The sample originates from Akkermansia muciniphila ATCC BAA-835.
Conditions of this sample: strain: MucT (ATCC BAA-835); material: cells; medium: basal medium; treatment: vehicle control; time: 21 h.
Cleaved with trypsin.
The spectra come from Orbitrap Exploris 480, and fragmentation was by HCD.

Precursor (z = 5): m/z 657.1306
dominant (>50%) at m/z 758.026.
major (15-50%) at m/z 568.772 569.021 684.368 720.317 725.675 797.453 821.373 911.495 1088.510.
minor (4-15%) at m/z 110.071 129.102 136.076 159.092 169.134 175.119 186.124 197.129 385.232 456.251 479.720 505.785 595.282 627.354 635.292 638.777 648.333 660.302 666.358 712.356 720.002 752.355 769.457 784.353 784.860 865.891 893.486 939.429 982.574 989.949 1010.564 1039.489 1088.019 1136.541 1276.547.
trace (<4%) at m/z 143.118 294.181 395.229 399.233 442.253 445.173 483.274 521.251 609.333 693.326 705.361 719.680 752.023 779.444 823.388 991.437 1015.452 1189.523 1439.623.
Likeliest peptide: ELREVGINVPPVTFYKYSSSGHWNNTMR
How sure: 99%
Next best: none in contention
PTMs: none | Formula: C147H221N41O43S | Precursor mass error: +2.4 ppm | Share of listed intensity explained: 77% | Bond coverage: 21 of 27 | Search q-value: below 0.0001 | Precursor neutral mass: 3280.617 Da
Fragment ions:
110.071  imm(H)
136.076  imm(Y)
159.092  imm(W)
169.134  internal VP-CO
175.119  y1
197.129  internal VP
294.181  internal VPP
395.229  internal PPVT
399.233  b3
456.251  b8^2
479.720  y7^2
505.785  b9^2
521.251  y4
609.333  b5-H2O
627.354  b5
635.292  y5
638.777  y11^2
660.302  y16^3
666.358  b6-H2O
684.368  b6
693.326  y17^3
705.361  internal PPVTFY
720.317  y12^2
725.675  y18^3
758.026  y19^3
769.457  a7
779.444  b7-H2O
784.353  y13^2
784.860  y13^2+i
797.453  b7
821.373  y6
865.891  y14^2
893.486  b8-H2O
911.495  b8
939.429  y15^2
982.574  a9
989.949  y16^2
1010.564  b9
1015.452  y8
1039.489  y17^2
1088.019  y18^2
1136.541  y19^2
1189.523  y10
1276.547  y11
1439.623  y12